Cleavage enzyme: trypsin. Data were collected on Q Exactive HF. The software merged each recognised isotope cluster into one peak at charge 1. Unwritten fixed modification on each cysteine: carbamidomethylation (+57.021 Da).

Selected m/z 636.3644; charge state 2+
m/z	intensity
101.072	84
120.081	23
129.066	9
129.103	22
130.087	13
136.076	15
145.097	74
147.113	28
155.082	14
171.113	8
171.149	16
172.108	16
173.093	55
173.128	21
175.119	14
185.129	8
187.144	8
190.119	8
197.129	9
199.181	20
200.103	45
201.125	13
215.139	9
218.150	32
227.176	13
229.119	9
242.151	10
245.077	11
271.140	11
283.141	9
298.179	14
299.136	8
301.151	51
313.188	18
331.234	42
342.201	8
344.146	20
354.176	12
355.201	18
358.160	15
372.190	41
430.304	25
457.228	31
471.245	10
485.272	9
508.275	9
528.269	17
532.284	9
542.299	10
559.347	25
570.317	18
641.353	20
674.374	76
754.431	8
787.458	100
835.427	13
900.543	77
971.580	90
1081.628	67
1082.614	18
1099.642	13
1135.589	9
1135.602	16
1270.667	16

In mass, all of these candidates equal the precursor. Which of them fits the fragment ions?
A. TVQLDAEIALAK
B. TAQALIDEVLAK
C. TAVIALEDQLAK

Best fit: B

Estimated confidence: confident
Peak annotations:
147.113	y(1)
218.150	y(2)
331.234	y(3)
430.304	y(4)
559.347	y(5)
674.374	y(6)
787.458	y(7)
900.543	y(8)
971.580	y(9)
1099.642	y(10)
173.093	b(2)
301.151	b(3)
372.190	b(4)
485.272	b(5)
129.103	y(1)-H2O
130.087	y(1)-NH3
201.125	y(2)-NH3
1081.628	y(10)-H2O
1082.614	y(10)-NH3
155.082	b(2)-H2O
283.141	b(3)-H2O
354.176	b(4)-H2O
145.097	a(2)
172.108	internal-AQ-CO
185.129	internal-AL
199.181	internal-LI-CO
200.103	internal-AQ
227.176	internal-LI
229.119	internal-ID
245.077	internal-DE
271.140	internal-AQA
313.188	internal-QAL
342.201	internal-LID
344.146	internal-DEV
358.160	internal-IDE
457.228	internal-IDEV
471.245	internal-LIDE
101.072	immonium Q